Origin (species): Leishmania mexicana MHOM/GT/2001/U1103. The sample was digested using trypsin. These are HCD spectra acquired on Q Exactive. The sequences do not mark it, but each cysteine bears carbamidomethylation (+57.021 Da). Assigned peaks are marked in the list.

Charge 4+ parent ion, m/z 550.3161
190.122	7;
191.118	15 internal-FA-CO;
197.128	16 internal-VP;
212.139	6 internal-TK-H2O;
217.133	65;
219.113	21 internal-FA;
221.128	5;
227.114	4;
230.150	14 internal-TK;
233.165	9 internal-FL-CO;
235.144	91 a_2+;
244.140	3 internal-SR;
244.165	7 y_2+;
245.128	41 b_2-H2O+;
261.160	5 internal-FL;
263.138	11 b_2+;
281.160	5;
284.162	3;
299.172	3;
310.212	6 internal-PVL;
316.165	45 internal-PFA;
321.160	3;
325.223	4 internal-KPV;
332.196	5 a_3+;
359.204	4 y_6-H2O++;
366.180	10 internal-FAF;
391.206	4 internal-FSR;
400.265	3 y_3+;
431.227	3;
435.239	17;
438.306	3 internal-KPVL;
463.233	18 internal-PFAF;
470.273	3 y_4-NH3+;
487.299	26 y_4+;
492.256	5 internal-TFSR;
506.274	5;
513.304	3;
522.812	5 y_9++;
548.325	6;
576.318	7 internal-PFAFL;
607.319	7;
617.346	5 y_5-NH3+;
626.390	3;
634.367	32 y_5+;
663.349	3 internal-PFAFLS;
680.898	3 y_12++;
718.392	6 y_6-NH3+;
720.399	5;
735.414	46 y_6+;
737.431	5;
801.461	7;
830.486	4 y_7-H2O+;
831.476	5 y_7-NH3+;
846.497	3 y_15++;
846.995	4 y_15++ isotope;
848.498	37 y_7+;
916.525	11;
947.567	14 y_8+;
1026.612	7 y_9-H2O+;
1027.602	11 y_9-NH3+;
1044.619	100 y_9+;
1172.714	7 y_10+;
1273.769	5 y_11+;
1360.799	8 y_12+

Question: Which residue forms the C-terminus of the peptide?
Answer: Lysine, symbol K.

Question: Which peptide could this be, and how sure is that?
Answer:
- YVPFAFLSTKPVLTFSRPK | 99%

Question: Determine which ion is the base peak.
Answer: m/z 1044.619 is y_9+: the last 9 residues (PVLTFSRPK), charge 1+.

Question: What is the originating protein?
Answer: Putative ribosomal protein L24 (LMXM_36_1070, E9ASM7), residues 21 to 39.

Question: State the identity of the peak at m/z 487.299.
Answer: Identity of m/z 487.299: y_4+ - the last 4 residues (SRPK), charge 1+.

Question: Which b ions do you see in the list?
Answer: b2.